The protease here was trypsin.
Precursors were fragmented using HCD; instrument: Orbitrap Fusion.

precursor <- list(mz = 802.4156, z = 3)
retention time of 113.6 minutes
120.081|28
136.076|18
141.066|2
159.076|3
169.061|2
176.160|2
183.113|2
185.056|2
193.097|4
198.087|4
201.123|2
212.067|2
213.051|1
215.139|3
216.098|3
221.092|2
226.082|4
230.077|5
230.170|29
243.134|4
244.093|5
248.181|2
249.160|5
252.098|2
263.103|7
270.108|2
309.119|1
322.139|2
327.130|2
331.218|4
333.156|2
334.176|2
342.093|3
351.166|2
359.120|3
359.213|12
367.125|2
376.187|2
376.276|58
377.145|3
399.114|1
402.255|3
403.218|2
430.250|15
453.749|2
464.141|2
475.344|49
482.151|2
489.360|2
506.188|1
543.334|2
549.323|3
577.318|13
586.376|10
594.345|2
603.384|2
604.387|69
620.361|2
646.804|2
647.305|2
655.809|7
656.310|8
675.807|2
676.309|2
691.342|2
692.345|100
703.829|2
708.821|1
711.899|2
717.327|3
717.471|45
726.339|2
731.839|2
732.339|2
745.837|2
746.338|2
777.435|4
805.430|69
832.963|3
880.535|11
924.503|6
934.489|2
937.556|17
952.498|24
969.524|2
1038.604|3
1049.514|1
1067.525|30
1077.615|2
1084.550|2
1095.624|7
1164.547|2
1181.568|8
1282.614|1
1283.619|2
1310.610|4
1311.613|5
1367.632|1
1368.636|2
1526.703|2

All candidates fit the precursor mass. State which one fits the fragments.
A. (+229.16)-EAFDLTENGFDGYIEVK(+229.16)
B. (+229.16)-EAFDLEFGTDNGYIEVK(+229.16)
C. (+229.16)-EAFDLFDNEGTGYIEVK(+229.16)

The answer is C, (+229.16)-EAFDLFDNEGTGYIEVK(+229.16).

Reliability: very high
Fragment annotation:
ion	m/z
immonium F	120.08
immonium Y	136.08
int(GT-18)	141.07
int(GT)	159.08
int(GY-28)	193.10
int(GTG-18)	198.09
int(IE-28)	215.14
int(GTG)	216.10
int(GY)	221.09
int(NE-18)	226.08
int(DN)	230.08
whole tag	230.17
int(IE)	243.13
int(NE)	244.09
int(FD)	263.10
int(TGY)	322.14
a1	331.22
int(GYI)	334.18
int(DNE)	359.12
b1	359.21
int(FDL)	376.19
y1	376.28
int(FDN)	377.15
a2	402.26
b2	430.25
y2	475.34
int(FDNE)	506.19
a3	549.32
b3	577.32
y3-18	586.38
y3	604.39
b4	692.35
y4	717.47
a5	777.44
b5	805.43
y5	880.54
a6	924.50
b6-18	934.49
y6	937.56
b6	952.50
y7	1038.60
b7-18	1049.51
b7	1067.53
y8-18	1077.62
y8	1095.62
b8-17	1164.55
b8	1181.57
a9	1282.61
a9 M+1	1283.62
b9	1310.61
b9 M+1	1311.61
b10	1367.63
b10 M+1	1368.64